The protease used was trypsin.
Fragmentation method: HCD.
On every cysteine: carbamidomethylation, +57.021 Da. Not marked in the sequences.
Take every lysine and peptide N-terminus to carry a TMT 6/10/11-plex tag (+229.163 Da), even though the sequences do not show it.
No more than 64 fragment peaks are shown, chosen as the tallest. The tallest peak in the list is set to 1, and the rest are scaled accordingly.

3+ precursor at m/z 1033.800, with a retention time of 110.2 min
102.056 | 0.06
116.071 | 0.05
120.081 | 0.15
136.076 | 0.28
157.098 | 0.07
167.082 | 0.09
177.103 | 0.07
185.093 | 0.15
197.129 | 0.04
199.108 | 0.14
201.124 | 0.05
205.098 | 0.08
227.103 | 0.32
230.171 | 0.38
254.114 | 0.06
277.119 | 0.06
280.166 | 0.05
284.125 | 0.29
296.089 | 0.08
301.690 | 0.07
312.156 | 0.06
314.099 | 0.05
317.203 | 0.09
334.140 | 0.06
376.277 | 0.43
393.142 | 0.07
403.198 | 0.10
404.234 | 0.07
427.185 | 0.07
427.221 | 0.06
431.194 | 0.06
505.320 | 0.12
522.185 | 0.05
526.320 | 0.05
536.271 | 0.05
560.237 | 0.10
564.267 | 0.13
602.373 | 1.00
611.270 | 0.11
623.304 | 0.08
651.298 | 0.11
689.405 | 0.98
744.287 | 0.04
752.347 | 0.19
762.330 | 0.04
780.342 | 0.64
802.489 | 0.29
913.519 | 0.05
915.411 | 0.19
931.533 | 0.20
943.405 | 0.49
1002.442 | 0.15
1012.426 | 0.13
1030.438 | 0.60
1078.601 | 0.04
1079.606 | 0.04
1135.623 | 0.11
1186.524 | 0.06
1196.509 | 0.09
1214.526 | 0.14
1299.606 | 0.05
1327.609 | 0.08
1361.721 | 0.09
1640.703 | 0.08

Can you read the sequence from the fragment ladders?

Precursor m/z = 1033.800, charge = 3+, neutral mass = 3098.378 Da.

y series, reading in from the C-terminus, initial value water plus a proton (19.018):
y1 376.277: +357.259 = K(+229.16)
y2 505.320: +129.043 = E
y3 602.373: +97.053 = P
y4 689.405: +87.032 = S
y5 802.489: +113.084 = L/I
y6 931.533: +129.044 = E
y7 1078.601: +147.068 = F
y8 1135.623: +57.022 = G
y10 1361.721: +226.098 = perhaps E + P (order unknown)
Spacing between the final y ion and MH+: 1737.66 = an unread stretch

b series, N-terminal residue first, counted from a proton (1.007):
b1 317.203: +316.196 = S with the terminal +229.16
b2 404.234: +87.031 = S
b3 564.267: +160.033 = C(+57.02)
b4 651.298: +87.031 = S
b5 780.342: +129.044 = E
b6 943.405: +163.063 = Y
b7 1030.438: +87.033 = S
b9 1214.526: +184.088 = perhaps P + S (order unknown)
b10 1327.609: +113.083 = L/I

From b 1327.609, y 1361.721 and the neutral mass: 411.06 = an unread stretch

These singly charged ions give only part of the sequence: SSCSEYS<gap 184.088>L<gap 411.06><gap 226.098>GFELSPEK. Mass does not tell L from I, so L stands for either.

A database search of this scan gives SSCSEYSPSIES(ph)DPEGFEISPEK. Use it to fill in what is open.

PS weighs 184.085, for the gap of 184.088.
ES(ph)D weighs 411.068, for the gap of 411.06.
PE weighs 226.095, for the gap of 226.098.
Peptide mass: 3098.372 Da (calculated).

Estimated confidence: confident, 98%
Fragment matches:
602.373  y3
689.405  y4
780.342  b5
1030.438  b7
943.405  b6
376.277  y1
230.171  intact tag
227.103  PE internal
802.489  y5
284.125  PEG internal
136.076  Imm-Y
931.533  y6
752.347  a5
915.411  a6
185.093  SP internal
1002.442  a7
120.081  Imm-F
1214.526  b9
199.108  PE-CO internal
1012.426  b7-H2O
564.267  b3
505.320  y2
1135.623  y8
651.298  b4
560.237  PEGFE internal
1196.509  b9-H2O
1361.721  y10
317.203  b1
167.082  SP-H2O internal
1640.703  b13-H3PO4
205.098  GF internal
623.304  a4
1327.609  b10
157.098  SP-CO internal
404.234  b2
301.690  y3(2+)
177.103  GF-CO internal
102.056  Imm-E
334.140  EGF internal
431.194  PEGF internal
277.119  FE internal
1186.524  a9
427.221  PSIE internal
1299.606  y21-H3PO4(2+)
536.271  a3
201.124  SI internal
913.519  y6-H2O
1079.606  y7+i
762.330  b5-H2O
1078.601  y7